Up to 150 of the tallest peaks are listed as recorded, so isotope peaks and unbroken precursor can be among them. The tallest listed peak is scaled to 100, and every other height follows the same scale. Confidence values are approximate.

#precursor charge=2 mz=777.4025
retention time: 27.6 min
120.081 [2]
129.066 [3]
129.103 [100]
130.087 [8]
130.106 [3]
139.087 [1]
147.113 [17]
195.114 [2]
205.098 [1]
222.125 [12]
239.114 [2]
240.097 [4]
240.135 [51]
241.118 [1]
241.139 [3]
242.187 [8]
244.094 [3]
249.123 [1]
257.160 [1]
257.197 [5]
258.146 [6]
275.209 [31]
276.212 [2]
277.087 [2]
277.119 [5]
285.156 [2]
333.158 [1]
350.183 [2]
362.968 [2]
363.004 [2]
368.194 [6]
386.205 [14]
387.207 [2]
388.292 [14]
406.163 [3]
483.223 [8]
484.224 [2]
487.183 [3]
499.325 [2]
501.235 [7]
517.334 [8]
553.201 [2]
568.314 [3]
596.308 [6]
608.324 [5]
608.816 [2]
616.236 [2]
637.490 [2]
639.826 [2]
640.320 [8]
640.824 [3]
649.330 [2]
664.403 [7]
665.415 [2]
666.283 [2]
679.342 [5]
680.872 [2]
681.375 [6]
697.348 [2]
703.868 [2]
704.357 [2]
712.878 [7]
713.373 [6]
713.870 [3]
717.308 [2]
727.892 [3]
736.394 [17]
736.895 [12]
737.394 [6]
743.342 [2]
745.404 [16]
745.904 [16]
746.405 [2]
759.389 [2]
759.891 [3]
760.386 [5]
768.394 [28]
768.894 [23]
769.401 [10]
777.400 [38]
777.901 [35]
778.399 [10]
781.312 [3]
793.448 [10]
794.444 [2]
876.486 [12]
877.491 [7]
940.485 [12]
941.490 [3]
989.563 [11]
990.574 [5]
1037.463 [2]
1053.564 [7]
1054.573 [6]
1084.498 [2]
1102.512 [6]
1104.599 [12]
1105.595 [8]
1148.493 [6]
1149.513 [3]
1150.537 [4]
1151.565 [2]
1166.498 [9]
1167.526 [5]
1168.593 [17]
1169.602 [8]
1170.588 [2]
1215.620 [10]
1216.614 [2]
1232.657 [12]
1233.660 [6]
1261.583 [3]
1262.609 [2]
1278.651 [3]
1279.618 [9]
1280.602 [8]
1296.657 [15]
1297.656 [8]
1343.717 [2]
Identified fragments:
ion	m/z
y1 +K	147.11
y2 +K	275.21
y3 +I	388.29
y4 +E	517.33
y5 +F	664.40
y6 +E	793.45
y7 +M(+15.99)	940.49
y8 +L	1053.56
y9 +D	1168.59
y10 +Q	1296.66
y11²⁺ +K	712.88
b2 +EK	258.15
b3 +Q	386.21
b4 +D	501.24
b8	1037.46
b9 +E	1166.50
y1-H2O	129.10
y1-NH3	130.09
y2-H2O	257.20
y4-H2O	499.33
y7-CH4SO	876.49
y9-CH4SO	1104.60
y9-NH3	1151.57
y10-CH4SO	1232.66
y10-H2O	1278.65
y10-NH3	1279.62
y10-H2O²⁺	639.83
y10-NH3²⁺	640.32
y11-H2O²⁺	703.87
b2-H2O	240.14
b2-NH3	241.12
b3-H2O	368.19
b4-H2O	483.22
b5-H2O	596.31
b6-H2O	743.34
b9-CH4SO	1102.51
b9-H2O	1148.49
b10-H2O	1261.58
precursor-CH4SO²⁺	745.40
precursor-H2O²⁺	768.39
precursor²⁺	777.40
internal IK	242.19
internal QD	244.09
internal EF-CO	249.12
internal KQ	257.16
internal M(+15.99)E	277.09
internal EF	277.12
internal EFE	406.16
internal M(+15.99)EFE	553.20
imm(F)	120.08
y1-H2O+i	130.11
b2-H2O+i	241.14
y2+i	276.21
b3+i	387.21
b4-H2O+i	484.22
y10-NH3²⁺+i	640.82
precursor-CH4SO²⁺+i	745.90
precursor-CH4SO²⁺+2i	746.41
precursor-H2O²⁺+i	768.89
precursor-H2O²⁺+2i	769.40
precursor²⁺+i	777.90
precursor²⁺+2i	778.40
y6+i	794.44
y7-CH4SO+i	877.49
y7+i	941.49
y8+i	1054.57
y9-CH4SO+i	1105.60
y9+i	1169.60
y10-CH4SO+i	1233.66
y10+i	1297.66
First choice: EKQDLM(+15.99)EFEIKK (prob. 0.99)
Molecular formula: C68H112N16O23S; Monoisotopic mass: 1552.7807 Da; Backbone bonds with an ion: 11 of 11; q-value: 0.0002; Source protein: PH domain-containing protein DDB_G0275795 (DDB_G0275795, Q1ZXL0); Protein positions: 496-507; Precursor neutral mass: 1552.790 Da

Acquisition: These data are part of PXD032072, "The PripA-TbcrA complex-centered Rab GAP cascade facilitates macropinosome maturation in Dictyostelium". Origin (species): Dictyostelium discoideum. The peptides come from proteins digested with trypsin. Fragmentation by HCD; spectra measured on Q Exactive.